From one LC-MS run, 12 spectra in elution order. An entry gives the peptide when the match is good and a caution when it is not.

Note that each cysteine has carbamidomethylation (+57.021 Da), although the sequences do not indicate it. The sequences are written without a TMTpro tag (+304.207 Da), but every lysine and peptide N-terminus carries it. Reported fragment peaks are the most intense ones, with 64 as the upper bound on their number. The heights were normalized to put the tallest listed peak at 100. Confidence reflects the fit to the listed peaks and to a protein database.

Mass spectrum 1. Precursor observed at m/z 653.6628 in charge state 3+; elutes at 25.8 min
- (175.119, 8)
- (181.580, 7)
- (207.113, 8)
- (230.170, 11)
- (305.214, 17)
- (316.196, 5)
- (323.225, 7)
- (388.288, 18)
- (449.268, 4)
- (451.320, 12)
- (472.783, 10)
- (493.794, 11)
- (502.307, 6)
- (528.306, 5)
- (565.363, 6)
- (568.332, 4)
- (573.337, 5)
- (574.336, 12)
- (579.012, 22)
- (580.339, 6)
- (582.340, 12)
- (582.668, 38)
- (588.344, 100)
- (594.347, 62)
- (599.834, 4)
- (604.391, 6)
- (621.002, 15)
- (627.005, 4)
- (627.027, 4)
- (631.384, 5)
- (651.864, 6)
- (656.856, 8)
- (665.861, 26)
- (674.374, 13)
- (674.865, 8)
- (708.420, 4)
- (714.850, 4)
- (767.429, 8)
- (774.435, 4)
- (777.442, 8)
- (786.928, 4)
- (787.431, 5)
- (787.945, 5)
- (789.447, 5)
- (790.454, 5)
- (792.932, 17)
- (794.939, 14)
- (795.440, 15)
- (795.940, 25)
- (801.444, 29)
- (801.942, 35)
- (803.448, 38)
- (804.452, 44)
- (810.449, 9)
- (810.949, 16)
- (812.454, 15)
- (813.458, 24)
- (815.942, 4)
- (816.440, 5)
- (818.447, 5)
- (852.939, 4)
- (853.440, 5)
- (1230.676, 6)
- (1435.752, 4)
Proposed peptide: GSVS[Phospho]RGRS[Phospho]QEK
Posterior probability: 0.80
Not ruled out: GS[Phospho]VSRGRS[Phospho]QEK, 0.10
Precursor neutral mass: 1957.967 Da
Fragment annotation, assuming the first:
451.32: y1
708.42: y3
449.27: b2
777.44: y4-H3PO4
853.44: b5-H2O
493.79: b7-H3PO4²⁺
621.00: parent-H3PO4³⁺
305.21: intact tag

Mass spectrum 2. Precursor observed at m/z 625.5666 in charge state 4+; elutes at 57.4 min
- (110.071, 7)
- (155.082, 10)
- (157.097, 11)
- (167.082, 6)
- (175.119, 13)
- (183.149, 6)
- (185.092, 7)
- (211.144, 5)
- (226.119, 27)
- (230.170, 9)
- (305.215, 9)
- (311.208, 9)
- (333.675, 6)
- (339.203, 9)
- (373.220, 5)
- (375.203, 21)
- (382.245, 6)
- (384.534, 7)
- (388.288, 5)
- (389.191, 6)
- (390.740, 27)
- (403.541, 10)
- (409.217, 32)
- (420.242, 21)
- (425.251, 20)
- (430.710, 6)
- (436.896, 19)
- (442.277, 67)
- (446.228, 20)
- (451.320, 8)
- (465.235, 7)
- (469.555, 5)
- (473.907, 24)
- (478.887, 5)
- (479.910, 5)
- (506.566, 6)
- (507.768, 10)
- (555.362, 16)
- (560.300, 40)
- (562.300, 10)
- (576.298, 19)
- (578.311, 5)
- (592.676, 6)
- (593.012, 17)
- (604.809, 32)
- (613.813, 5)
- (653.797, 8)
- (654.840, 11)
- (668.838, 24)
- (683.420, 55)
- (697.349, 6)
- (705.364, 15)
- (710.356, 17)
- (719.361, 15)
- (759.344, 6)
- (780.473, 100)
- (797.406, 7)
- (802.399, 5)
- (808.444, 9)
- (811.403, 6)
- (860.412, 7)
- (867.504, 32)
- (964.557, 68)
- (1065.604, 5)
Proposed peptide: DAS[Phospho]PGRGSHGQTPSPGALPLGR
Posterior probability: 0.60
Not ruled out: DASPGRGS[Phospho]HGQTPSPGALPLGR, 0.40
Precursor neutral mass: 2498.237 Da
Fragment annotation, assuming the first:
175.12: y1
442.28: y4
555.36: y5
683.42: y7
780.47: y8
390.74: y8²⁺
867.50: y9
964.56: y10
1065.60: y11
420.24: b1
653.80: b10²⁺
478.89: b11³⁺
425.25: y4-NH3
560.30: b3-H3PO4
507.77: b8-H3PO4²⁺
576.30: b9-H3PO4²⁺
604.81: b10-H3PO4²⁺
668.84: b11-H3PO4²⁺
719.36: b12-H3PO4²⁺
759.34: b12-H2O²⁺
811.40: b14-H3PO4²⁺
155.08: internal PG
157.10: internal PS-CO
167.08: internal PS-H2O
183.15: internal LP-CO
185.09: internal PS
211.14: internal LP
226.12: internal PGA
339.20: internal PGAL
110.07: Imm-H
305.22: intact tag

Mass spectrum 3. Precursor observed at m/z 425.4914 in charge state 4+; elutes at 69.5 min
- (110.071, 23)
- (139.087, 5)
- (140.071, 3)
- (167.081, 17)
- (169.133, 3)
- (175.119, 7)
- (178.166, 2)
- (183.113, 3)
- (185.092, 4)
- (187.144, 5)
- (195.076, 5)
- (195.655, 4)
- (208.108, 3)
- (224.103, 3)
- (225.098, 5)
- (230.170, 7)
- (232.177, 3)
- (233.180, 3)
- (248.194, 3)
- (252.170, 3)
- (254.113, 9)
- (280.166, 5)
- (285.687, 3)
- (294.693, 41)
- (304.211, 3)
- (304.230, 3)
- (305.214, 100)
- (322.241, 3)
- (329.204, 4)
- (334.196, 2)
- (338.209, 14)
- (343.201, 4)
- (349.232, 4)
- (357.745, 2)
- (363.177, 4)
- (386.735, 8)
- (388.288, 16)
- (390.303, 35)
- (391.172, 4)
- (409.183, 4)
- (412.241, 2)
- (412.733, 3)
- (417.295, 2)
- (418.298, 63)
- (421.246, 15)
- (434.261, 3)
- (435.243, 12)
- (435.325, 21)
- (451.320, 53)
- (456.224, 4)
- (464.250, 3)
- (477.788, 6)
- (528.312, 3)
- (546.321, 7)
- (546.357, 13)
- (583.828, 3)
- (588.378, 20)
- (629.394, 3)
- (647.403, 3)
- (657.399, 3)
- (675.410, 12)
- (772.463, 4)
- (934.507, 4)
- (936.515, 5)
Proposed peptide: LQTLS[Phospho]PSHK
Posterior probability: 0.99
Modifications: phosphorylation on S5
Precursor neutral mass: 1697.936 Da
Fragment annotation:
451.32: y1
588.38: y2
294.69: y2²⁺
675.41: y3
338.21: y3²⁺
772.46: y4
386.74: y4²⁺
418.30: b1
546.36: b2
647.40: b3
657.40: y3-H2O
329.20: y3-H2O²⁺
421.25: y5-H3PO4²⁺
477.79: y6-H3PO4²⁺
528.31: y7-H3PO4²⁺
629.39: b3-H2O
390.30: a1
167.08: internal PS-H2O
185.09: internal PS
225.10: internal SH
110.07: Imm-H
305.21: intact tag

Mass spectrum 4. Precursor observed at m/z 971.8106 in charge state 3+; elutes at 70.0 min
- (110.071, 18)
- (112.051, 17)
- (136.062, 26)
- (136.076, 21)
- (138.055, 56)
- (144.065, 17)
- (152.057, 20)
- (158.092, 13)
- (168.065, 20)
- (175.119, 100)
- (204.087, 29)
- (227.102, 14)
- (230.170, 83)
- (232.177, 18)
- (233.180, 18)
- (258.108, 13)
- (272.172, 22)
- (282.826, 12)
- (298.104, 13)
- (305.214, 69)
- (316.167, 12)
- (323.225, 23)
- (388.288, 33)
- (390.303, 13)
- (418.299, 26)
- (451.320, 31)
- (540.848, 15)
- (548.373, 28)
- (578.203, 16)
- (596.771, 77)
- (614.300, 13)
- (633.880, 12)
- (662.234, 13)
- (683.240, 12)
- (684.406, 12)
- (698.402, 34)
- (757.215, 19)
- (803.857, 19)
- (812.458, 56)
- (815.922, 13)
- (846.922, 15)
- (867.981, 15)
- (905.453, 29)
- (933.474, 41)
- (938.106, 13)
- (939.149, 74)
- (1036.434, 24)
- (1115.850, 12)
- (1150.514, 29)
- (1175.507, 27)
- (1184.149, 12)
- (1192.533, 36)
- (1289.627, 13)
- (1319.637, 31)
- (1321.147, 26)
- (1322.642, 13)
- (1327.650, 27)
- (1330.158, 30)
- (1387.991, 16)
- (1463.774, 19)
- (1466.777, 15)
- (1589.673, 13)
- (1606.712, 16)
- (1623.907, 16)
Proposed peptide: LKTEEGEIDYS[Phospho]AEEGENRR
Posterior probability: 0.90
Modifications: phosphorylation on S11
Precursor neutral mass: 2912.410 Da
Fragment annotation:
175.12: y1
316.17: y5²⁺
418.30: b1
540.85: b4²⁺
633.88: b6²⁺
698.40: b7²⁺
1623.91: b9
812.46: b9²⁺
158.09: y1-NH3
614.30: y5-NH3
1192.53: y10-H3PO4
596.77: y10-H3PO4²⁺
1606.71: y14-H3PO4
803.86: y14-H3PO4²⁺
390.30: a1
939.15: parent-H3PO4³⁺
136.08: Imm-Y
305.21: intact tag

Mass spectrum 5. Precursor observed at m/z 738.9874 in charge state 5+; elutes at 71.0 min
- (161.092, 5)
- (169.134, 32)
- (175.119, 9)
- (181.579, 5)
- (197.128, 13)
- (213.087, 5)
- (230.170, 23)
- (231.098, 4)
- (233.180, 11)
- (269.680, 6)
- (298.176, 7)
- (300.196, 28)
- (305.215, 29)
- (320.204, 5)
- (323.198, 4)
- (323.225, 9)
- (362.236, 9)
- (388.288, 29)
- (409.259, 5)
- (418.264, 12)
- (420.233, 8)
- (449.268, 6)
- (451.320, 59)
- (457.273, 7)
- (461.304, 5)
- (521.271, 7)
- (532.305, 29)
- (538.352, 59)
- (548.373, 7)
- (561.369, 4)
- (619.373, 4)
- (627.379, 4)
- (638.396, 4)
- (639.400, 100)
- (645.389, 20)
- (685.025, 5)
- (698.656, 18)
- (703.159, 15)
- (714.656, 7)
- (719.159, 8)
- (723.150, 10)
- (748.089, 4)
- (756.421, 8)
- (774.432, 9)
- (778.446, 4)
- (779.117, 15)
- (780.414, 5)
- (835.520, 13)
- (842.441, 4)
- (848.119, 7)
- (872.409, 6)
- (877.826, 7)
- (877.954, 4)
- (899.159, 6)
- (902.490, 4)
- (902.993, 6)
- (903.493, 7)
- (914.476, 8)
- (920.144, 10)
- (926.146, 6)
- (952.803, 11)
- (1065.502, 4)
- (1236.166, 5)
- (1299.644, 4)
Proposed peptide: GST[Phospho]IETEQKEDKGEDSEPVTSK
Posterior probability: 0.90
Not ruled out: GS[Phospho]TIETEQKEDKGEDSEPVTSK, 0.05
Modifications: phosphorylation on T3
Precursor neutral mass: 3689.901 Da
Fragment annotation, assuming the first:
451.32: y1
538.35: y2
269.68: y2²⁺
639.40: y3
320.20: y3²⁺
835.52: y5
418.26: y5²⁺
362.24: b1
449.27: b2
872.41: b5
780.41: b12³⁺
842.44: b14³⁺
952.80: b17³⁺
409.26: y5-H2O²⁺
532.31: b3-H3PO4
645.39: b4-H3PO4
774.43: b5-H3PO4
169.13: internal PV-CO
197.13: internal PV
213.09: internal ET-H2O
231.10: internal ET
298.18: internal PVT
561.37: internal QK
619.37: internal KGE
305.22: intact tag

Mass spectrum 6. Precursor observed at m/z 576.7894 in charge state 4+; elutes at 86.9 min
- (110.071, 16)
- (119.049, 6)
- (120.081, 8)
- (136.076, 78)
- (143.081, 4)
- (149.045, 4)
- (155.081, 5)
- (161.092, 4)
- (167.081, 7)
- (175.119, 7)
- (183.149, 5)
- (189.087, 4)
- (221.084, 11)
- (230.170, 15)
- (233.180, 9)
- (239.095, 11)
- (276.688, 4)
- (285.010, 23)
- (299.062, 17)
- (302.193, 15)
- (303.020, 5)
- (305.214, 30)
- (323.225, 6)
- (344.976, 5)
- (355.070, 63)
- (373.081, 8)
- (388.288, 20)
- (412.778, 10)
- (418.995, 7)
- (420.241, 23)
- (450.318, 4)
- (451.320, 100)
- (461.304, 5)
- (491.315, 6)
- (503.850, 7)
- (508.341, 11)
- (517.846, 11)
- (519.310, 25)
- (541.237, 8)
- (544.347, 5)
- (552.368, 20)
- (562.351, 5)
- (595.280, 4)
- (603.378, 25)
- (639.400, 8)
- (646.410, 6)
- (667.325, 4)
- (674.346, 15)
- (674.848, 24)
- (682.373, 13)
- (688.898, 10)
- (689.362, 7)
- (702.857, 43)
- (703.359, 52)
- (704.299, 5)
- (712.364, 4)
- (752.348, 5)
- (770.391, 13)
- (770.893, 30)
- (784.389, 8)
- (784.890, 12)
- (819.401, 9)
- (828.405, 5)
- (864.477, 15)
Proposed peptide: DVYLS[Phospho]PRDDGYSTK
Posterior probability: 0.99
Modifications: phosphorylation on S5
Precursor neutral mass: 2303.128 Da
Fragment annotation:
451.32: y1
552.37: y2
276.69: y2²⁺
639.40: y3
420.24: b1
519.31: b2
682.37: b3
864.48: b5-H3PO4
674.35: b9-H3PO4²⁺
702.86: b10-H3PO4²⁺
784.39: b11-H3PO4²⁺
491.32: a2
541.24: internal PRDDG
704.30: internal PRDDGY
136.08: Imm-Y
305.21: intact tag
674.85: b9-H3PO4²⁺ isotope
703.36: b10-H3PO4²⁺ isotope
784.89: b11-H3PO4²⁺ isotope

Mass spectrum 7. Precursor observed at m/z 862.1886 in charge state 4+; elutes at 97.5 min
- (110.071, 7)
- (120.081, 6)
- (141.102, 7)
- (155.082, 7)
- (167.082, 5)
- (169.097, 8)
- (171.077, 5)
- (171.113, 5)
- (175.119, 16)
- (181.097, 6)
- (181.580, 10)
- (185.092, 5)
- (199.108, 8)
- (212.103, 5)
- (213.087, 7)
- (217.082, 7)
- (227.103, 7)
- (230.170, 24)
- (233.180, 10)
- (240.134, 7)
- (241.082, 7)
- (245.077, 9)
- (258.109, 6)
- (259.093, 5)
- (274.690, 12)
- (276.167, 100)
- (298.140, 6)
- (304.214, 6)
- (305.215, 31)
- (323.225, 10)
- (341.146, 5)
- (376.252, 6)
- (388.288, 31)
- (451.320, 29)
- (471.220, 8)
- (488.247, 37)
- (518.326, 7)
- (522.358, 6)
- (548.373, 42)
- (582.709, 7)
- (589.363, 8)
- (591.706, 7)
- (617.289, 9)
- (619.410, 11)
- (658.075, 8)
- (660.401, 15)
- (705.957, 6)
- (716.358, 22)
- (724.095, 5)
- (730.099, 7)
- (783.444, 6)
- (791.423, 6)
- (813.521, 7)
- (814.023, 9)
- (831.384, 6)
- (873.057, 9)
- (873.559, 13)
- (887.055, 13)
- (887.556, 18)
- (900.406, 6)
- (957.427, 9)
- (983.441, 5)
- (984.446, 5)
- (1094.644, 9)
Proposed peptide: KLGPGRPLPTFPTSECTS[Phospho]DVEPDTR
Posterior probability: 0.75
Not ruled out: KLGPGRPLPTFPTSECT[Phospho]SDVEPDTR, 0.05; KLGPGRPLPTFPTS[Phospho]ECTSDVEPDTR, 0.05
Precursor neutral mass: 3444.725 Da
Fragment annotation, assuming the first:
175.12: y1
276.17: y2
488.25: y4
617.29: y5
716.36: y6
831.38: y7
813.52: b10²⁺
887.06: b11²⁺
591.71: b11³⁺
471.22: y4-NH3
900.41: y8-H3PO4
705.96: b8-NH3²⁺
212.10: internal GPG
120.08: Imm-F
305.22: intact tag
814.02: b10²⁺ isotope
887.56: b11²⁺ isotope

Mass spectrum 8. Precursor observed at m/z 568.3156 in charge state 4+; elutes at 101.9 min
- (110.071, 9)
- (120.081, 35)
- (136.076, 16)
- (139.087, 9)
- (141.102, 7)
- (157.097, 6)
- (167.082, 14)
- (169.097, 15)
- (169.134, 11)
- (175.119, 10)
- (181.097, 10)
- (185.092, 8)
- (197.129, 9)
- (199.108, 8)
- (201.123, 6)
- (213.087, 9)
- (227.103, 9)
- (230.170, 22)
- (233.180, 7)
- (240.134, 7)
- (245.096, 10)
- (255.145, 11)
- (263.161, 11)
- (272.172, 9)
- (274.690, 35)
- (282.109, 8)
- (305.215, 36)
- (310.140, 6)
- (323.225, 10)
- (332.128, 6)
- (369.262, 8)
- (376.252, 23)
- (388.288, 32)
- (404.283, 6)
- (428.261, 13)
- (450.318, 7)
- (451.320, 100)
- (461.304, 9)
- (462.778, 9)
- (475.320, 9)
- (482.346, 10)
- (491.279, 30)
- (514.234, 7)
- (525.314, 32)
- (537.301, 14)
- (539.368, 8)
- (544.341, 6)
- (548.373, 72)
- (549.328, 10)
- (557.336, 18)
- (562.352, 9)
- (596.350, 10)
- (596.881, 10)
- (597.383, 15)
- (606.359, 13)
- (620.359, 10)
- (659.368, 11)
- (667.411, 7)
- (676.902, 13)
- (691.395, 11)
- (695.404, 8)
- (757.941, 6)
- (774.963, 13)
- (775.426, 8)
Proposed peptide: KILNDLS[Phospho]SDAPGVPR
Posterior probability: 0.45
Not ruled out: KILNDLSS[Phospho]DAPGVPR, 0.45
Precursor neutral mass: 2269.233 Da
Fragment annotation, assuming the first:
175.12: y1
272.17: y2
428.26: y4
525.31: y5
263.16: y5²⁺
596.35: y6
369.26: b1²⁺
482.35: b3²⁺
539.37: b4²⁺
596.88: b5²⁺
255.15: y2-NH3
305.22: intact tag
597.38: b5²⁺ isotope

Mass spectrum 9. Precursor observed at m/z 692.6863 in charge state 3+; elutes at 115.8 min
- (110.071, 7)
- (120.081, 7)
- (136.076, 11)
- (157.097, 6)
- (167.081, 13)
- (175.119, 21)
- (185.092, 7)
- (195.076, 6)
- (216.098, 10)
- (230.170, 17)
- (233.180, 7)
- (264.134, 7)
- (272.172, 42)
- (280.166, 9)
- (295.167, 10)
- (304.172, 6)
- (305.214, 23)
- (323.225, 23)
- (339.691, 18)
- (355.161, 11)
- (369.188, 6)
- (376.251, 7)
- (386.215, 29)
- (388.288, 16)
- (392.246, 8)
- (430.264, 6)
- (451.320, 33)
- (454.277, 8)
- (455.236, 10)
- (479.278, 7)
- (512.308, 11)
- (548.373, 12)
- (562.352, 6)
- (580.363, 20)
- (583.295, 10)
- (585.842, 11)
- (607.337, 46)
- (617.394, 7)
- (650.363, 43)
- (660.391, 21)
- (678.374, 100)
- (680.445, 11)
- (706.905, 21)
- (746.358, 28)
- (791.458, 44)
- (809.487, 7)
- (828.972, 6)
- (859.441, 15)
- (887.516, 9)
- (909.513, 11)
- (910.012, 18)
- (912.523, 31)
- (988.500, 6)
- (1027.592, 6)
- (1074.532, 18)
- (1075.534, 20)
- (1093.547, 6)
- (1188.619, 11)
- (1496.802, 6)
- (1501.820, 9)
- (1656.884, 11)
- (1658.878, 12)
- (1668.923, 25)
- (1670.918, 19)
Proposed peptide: SSQALLSQLYQS[Phospho]PNR
Posterior probability: 0.99
Modifications: phosphorylation on S12
Precursor neutral mass: 2075.037 Da
Fragment annotation:
175.12: y1
386.22: y3
392.25: b1
479.28: b2
607.34: b3
678.37: b4
791.46: b5
369.19: y3-NH3
455.24: y4-H3PO4
583.30: y5-H3PO4
746.36: y6-H3PO4
859.44: y7-H3PO4
1074.53: y9-H3PO4
887.52: b6-NH3
136.08: Imm-Y
305.21: intact tag
1075.53: y9-H3PO4 isotope

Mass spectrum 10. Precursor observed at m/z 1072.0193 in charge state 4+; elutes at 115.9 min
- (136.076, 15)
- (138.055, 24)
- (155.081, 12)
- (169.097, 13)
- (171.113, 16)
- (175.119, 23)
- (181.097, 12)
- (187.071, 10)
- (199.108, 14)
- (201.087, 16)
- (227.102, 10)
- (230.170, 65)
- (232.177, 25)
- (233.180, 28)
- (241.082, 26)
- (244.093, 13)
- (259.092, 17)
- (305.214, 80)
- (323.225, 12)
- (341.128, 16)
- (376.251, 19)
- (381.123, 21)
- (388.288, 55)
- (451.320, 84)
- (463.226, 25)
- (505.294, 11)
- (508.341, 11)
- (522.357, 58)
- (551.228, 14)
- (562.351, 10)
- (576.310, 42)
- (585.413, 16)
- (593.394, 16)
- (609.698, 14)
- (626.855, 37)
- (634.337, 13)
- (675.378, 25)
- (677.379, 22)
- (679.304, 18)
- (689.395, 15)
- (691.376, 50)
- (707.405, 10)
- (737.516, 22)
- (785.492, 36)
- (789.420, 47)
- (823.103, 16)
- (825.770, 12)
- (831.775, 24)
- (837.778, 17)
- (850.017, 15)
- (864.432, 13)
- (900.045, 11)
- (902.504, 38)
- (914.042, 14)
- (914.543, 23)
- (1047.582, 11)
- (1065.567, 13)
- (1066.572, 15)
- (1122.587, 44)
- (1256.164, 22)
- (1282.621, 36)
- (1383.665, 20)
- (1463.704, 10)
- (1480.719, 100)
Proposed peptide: KKPSTDEQTS[Phospho]S[Phospho]AEEDVPTCGYLNVLSNSR
Posterior probability: 0.45
Not ruled out: KKPSTDEQT[Phospho]SS[Phospho]AEEDVPTCGYLNVLSNSR, 0.25; KKPSTDEQT[Phospho]S[Phospho]SAEEDVPTCGYLNVLSNSR, 0.25
Precursor neutral mass: 4284.048 Da
Fragment annotation, assuming the first:
175.12: y1
463.23: y4
576.31: y5
675.38: y6
789.42: y7
902.50: y8
1065.57: y9
1122.59: y10
1282.62: y11
1383.67: y12
1480.72: y13
737.52: b1
585.41: b2²⁺
785.49: b6²⁺
850.02: b7²⁺
914.04: b8²⁺
609.70: b8³⁺
1463.70: y13-NH3
381.12: internal CGY
136.08: Imm-Y
305.21: intact tag
914.54: b8²⁺ isotope
1066.57: y9 isotope

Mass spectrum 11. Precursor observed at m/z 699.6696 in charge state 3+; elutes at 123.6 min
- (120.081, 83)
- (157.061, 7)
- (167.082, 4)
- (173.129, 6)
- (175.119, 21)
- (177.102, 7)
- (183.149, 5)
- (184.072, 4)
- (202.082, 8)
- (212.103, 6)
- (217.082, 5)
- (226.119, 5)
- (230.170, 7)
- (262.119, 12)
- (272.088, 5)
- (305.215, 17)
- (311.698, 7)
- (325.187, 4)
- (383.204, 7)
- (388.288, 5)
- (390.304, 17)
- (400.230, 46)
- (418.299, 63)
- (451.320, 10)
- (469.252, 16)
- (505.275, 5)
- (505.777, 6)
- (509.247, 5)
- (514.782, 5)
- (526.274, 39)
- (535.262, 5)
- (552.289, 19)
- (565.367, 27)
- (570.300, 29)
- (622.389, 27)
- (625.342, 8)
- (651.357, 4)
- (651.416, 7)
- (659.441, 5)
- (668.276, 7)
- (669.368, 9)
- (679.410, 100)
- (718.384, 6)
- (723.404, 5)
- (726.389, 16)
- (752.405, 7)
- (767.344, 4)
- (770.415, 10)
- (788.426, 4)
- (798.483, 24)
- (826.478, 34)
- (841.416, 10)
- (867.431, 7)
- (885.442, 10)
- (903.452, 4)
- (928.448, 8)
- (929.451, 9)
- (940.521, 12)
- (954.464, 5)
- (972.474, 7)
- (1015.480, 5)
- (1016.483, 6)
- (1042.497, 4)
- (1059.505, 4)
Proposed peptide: LFGGFNSSDTVTS[Phospho]PQR
Posterior probability: 0.98
Modifications: phosphorylation on S13
Precursor neutral mass: 2095.987 Da
Fragment annotation:
175.12: y1
400.23: y3
668.28: y5
767.34: y6
418.30: b1
565.37: b2
622.39: b3
679.41: b4
826.48: b5
940.52: b6
383.20: y3-NH3
469.25: y4-H3PO4
570.30: y5-H3PO4
669.37: y6-H3PO4
770.42: y7-H3PO4
885.44: y8-H3PO4
972.47: y9-H3PO4
1059.51: y10-H3PO4
390.30: a1
651.42: a4
798.48: a5
184.07: internal NS-H2O
202.08: internal NS
217.08: internal DT
226.12: internal PQ
262.12: internal FN
120.08: Imm-F
305.22: intact tag

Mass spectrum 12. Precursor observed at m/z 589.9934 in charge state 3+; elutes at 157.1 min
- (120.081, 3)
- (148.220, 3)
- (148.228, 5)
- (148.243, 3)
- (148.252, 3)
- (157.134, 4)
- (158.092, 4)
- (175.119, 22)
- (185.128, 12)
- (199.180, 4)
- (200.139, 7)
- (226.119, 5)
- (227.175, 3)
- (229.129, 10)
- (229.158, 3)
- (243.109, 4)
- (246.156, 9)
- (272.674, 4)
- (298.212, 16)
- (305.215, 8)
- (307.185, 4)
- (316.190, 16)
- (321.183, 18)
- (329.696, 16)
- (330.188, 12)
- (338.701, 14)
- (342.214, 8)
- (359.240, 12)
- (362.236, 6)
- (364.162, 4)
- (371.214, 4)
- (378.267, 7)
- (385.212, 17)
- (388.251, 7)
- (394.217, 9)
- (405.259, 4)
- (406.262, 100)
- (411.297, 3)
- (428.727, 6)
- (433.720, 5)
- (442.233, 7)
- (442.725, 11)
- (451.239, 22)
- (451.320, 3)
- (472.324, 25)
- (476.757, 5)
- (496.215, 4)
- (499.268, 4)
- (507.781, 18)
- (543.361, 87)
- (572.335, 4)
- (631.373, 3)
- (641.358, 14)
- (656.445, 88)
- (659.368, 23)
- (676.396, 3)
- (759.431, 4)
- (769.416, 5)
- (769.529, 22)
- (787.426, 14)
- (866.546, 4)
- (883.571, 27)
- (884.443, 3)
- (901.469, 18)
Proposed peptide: TPS[Phospho]SQNLLALLAR
Posterior probability: 0.60
Not ruled out: TPSS[Phospho]QNLLALLAR, 0.35
Precursor neutral mass: 1766.958 Da
Fragment annotation, assuming the first:
175.12: y1
246.16: y2
359.24: y3
472.32: y4
543.36: y5
656.45: y6
769.53: y7
883.57: y8
406.26: b1
158.09: y1-NH3
229.13: y2-NH3
342.21: y3-NH3
866.55: y8-NH3
572.34: b3-H3PO4
659.37: b4-H3PO4
787.43: b5-H3PO4
901.47: b6-H3PO4
378.27: a1
157.13: internal LA-CO
185.13: internal LA
199.18: internal LL-CO
227.18: internal LL
243.11: internal QN
298.21: internal LLA
411.30: internal LLAL
305.22: intact tag

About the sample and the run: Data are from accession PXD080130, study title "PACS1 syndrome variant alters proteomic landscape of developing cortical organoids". Organism of origin: Homo sapiens. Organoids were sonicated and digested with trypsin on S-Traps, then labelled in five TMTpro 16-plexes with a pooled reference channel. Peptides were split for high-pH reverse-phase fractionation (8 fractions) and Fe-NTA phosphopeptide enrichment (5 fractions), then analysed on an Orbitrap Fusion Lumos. Experimental condition: material: cortical organoids. Proteolysis: trypsin. Instrument: Orbitrap Fusion Lumos (fragmentation by HCD).